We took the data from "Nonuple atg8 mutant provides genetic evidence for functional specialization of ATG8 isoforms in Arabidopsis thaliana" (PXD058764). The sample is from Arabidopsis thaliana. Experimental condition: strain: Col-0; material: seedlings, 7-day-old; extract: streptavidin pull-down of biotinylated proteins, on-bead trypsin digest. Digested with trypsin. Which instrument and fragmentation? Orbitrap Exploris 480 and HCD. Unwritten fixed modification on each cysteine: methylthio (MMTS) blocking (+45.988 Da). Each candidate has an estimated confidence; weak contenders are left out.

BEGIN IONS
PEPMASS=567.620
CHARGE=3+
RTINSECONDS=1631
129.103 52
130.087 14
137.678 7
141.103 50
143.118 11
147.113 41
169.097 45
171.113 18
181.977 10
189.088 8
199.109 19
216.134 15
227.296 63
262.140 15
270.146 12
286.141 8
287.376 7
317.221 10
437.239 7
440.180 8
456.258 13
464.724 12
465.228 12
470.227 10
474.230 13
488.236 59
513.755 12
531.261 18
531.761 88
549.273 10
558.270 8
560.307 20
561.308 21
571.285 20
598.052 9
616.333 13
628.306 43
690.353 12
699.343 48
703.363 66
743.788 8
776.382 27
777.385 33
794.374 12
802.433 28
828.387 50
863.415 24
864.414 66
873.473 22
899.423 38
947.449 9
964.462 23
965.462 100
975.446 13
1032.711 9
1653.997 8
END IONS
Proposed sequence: RAVEN[+0.9840]GAEAVSKPEDK
P(correct): 99%
Competing matches: none in contention
Theoretical neutral mass: 1699.8377 Da; Matched intensity: 39%; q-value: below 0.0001; Measured neutral mass: 1699.838 Da; Order taken from the database: R1-E4, P13-E14
Assignments:
147.113 → y1
262.140 → y2
488.236 → y4
616.333 → y5
703.363 → y6
802.433 → y7
873.473 → y8
437.239 → y8++
456.258 → b4
571.285 → b5
628.306 → b6
699.343 → b7
828.387 → b8
899.423 → b9
129.103 → y1-H2O
130.087 → y1-NH3
470.227 → y4-H2O